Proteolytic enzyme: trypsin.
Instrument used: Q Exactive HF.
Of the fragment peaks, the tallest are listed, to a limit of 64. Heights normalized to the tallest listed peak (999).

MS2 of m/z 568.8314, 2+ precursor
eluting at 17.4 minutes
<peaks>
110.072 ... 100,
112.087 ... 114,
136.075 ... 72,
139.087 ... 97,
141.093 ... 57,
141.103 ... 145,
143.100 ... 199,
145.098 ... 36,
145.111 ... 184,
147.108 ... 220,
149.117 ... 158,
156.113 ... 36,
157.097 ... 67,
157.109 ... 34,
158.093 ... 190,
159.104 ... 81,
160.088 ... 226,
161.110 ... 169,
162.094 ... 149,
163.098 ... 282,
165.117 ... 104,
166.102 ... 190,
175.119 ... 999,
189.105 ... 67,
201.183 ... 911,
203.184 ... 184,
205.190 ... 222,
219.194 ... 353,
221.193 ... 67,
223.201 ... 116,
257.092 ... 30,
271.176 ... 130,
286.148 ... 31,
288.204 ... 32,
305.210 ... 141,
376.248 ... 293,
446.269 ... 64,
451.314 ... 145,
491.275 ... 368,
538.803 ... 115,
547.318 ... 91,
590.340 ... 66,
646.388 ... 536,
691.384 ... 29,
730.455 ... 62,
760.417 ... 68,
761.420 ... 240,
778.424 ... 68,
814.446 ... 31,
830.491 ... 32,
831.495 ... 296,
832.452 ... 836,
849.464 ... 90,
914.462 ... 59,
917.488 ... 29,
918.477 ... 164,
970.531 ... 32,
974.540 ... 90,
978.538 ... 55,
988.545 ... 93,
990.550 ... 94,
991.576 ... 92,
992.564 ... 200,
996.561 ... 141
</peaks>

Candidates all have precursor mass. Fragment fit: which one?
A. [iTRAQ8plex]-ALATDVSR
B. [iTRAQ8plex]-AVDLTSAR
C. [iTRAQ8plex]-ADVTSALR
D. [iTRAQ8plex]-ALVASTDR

[iTRAQ8plex]-ADVTSALR, labeled C. Matched b and y fragment ions: 3 for A, 5 for B, 12 for C and 3 for D.

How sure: 0.99
Ion assignments: 175.119 y(1)+, 288.204 y(2)+, 446.269 y(4)+, 547.318 y(5)+, 646.388 y(6)+, 761.420 y(7)+, 376.248 b(1)+, 491.275 b(2)+, 590.340 b(3)+, 691.384 b(4)+, 778.424 b(5)+, 849.464 b(6)+, 157.109 y(1)-H2O+, 158.093 y(1)-NH3+, 271.176 y(2)-NH3+, 760.417 b(5)-H2O+, 112.087 Imm-R-NH3, 305.210 tag ion